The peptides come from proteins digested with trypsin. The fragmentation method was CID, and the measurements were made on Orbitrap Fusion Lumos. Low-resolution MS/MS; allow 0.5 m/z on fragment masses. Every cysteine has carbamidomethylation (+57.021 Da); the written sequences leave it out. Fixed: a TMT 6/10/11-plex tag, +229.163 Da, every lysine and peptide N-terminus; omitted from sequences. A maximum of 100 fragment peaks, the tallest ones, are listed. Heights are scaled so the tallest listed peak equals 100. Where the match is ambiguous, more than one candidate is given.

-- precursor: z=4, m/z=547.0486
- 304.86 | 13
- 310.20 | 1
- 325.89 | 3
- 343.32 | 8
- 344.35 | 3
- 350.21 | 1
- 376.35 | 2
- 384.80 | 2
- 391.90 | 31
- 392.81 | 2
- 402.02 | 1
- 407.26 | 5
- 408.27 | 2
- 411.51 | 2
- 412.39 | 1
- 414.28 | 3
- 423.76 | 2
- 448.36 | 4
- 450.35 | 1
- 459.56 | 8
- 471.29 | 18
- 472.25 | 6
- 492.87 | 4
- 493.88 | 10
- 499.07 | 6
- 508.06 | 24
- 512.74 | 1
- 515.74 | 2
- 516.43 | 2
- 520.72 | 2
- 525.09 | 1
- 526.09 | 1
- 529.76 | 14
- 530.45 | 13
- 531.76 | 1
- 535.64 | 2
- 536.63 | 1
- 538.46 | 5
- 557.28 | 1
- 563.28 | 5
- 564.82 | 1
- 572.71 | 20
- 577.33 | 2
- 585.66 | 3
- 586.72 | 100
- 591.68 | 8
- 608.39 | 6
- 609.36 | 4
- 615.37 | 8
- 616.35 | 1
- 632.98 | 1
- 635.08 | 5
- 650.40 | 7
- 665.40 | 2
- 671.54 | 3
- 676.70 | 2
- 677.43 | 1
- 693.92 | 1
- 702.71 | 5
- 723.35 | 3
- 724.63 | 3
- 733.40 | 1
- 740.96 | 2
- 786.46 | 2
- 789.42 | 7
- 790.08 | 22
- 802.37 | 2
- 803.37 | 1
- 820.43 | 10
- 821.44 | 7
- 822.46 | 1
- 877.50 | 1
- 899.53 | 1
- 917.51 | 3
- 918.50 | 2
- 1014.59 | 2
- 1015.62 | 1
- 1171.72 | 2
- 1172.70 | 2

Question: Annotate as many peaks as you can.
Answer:
- y_3, 343.32
- y_4, 414.28
- y_5, 471.29
- y_6, 608.39
- y_6 2+, 304.86
- y_7, 723.35
- y_8, 820.43
- y_9, 917.51
- y_9 2+, 459.56
- y_10, 1014.59
- y_10 2+, 508.06
- b_5 2+, 391.90
- b_6 2+, 448.36
- b_7 2+, 529.76
- b_8 2+, 586.72
- b_9 2+, 635.08
- b_12 2+, 789.42
- b_13 3+, 572.71
- b_4-NH3, 650.40
- y_5 isotope, 472.25
- y_9 isotope, 918.50
- y_10 isotope, 1015.62

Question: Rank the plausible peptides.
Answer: RPPSDLYLPPPDHGAPAR (99%)